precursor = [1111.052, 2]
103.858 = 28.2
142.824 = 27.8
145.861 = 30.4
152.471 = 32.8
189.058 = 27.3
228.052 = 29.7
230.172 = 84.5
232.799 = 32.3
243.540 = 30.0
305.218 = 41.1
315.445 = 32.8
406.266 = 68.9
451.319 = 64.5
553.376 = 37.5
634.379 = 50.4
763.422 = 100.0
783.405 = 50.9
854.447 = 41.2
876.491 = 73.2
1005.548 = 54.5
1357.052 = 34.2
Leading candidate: [+304.2071]-TVEEIEAC[+57.0215]MAGC[+57.0215]DK[+304.2071]
How sure: 0.99
Mods: a TMTpro tag on the N-terminus, carbamidomethylation on C8, carbamidomethylation on C12 and a TMTpro tag on K14; Molecular formula: C79[13C]14H155N19[15N]4O32S3; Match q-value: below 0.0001; Protein: Xaa-Pro dipeptidase (Pepd, Q11136); Precursor neutral mass: 2220.089 Da; Order not fixed by the main ion series: V2-E3, I5-E6, A7-M9, G11-D13
Explained peaks:
* 451.319 = y1
* 783.405 = y4
* 854.447 = y5
* 406.266 = b1
* 634.379 = b3
* 763.422 = b4
* 1005.548 = b6
* 305.218 = intact tag

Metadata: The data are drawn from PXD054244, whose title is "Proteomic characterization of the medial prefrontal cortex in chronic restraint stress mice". Biological source: Mus musculus. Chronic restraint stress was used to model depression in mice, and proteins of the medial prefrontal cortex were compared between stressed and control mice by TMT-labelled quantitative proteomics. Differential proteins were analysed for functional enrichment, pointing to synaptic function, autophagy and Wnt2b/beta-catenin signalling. Recorded for this sample: material: medial prefrontal cortex. Peptides were produced with trypsin as the protease. Note that the instrument was Orbitrap Fusion Lumos.